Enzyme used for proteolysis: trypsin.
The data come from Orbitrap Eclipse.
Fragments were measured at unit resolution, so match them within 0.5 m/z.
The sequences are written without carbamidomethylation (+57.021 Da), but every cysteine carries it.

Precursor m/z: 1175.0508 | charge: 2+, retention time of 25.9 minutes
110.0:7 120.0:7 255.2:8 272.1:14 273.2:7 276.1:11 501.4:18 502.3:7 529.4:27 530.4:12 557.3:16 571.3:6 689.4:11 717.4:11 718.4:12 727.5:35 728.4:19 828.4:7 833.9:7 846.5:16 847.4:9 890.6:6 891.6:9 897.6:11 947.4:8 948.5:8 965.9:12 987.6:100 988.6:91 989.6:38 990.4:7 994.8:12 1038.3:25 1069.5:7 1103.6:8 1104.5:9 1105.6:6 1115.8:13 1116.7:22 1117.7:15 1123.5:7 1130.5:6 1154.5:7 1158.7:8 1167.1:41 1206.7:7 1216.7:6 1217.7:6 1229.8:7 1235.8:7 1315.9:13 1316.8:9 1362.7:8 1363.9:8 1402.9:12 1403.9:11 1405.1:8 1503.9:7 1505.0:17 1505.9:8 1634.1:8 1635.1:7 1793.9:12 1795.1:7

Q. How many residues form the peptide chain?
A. Number of residues: 20.

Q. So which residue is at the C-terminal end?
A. Arginine (R)

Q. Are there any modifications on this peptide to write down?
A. No, nothing to report.

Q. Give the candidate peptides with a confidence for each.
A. {"FQSGHCETSSLKPYPETQPR": 0.99}

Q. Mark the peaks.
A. 272.1 = y2 | 501.4 = y4 | 727.5 = y6 | 890.6 = y7 | 987.6 = y8 | 1115.8 = y9 | 1315.9 = y11 | 1402.9 = y12 | 1503.9 = y13 | 965.9 = y16(2+) | 276.1 = b2 | 557.3 = b5 | 717.4 = b6 | 846.5 = b7 | 947.4 = b8 | 1362.7 = b12 | 255.2 = y2-17 | 828.4 = b7-18 | 1103.6 = b10-18 | 1104.5 = b10-17 | 1216.7 = b11-18 | 1217.7 = b11-17 | 529.4 = a5 | 689.4 = a6 | 1206.7 = a11 | 502.3 = y4 M+1 | 728.4 = y6 M+1 | 847.4 = b7 M+1 | 1105.6 = b10-17 M+1 | 1316.8 = y11 M+1 | 1363.9 = b12 M+1 | 1403.9 = y12 M+1